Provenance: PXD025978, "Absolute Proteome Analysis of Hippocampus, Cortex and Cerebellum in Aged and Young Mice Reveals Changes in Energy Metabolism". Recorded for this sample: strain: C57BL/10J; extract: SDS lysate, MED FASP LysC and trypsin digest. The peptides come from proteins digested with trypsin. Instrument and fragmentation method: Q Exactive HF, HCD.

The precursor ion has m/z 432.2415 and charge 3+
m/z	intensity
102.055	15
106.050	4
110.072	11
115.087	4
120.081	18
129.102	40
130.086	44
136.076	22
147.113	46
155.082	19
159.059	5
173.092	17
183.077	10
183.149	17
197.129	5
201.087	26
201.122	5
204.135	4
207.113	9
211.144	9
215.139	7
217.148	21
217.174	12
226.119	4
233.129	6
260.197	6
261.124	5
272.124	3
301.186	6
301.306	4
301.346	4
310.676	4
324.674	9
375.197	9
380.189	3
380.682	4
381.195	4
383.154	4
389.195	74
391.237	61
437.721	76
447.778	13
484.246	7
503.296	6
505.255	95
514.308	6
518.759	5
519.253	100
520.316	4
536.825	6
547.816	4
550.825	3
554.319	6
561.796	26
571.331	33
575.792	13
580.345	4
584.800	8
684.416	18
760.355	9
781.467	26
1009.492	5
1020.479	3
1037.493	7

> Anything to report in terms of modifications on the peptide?
No, there is none to report.

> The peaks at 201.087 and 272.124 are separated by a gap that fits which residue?
Gap of 71.037 observed, consistent with residue mass 71.037 for alanine (A).

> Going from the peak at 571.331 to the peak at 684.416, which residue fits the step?
Difference 113.085, in line with leucine or isoleucine (L/I) (residue mass 113.084).

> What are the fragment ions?
147.113: y1
514.308: y4
571.331: y5
684.416: y6
781.467: y7
391.237: y7++
447.778: y8++
547.816: y10++
201.087: b2
272.124: b3
129.102: y1-H2O
130.086: y1-NH3
503.296: y9-H2O++
183.077: b2-H2O
383.154: b4-H2O
102.055: a1
173.092: a2

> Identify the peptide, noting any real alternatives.
EAAELPLGPRNK 99%

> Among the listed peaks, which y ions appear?
y1, y4, y5, y6, y7, y8 and y10.

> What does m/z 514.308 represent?
Peak m/z 514.308 -> y4: the last 4 residues (PRNK), charge 1+.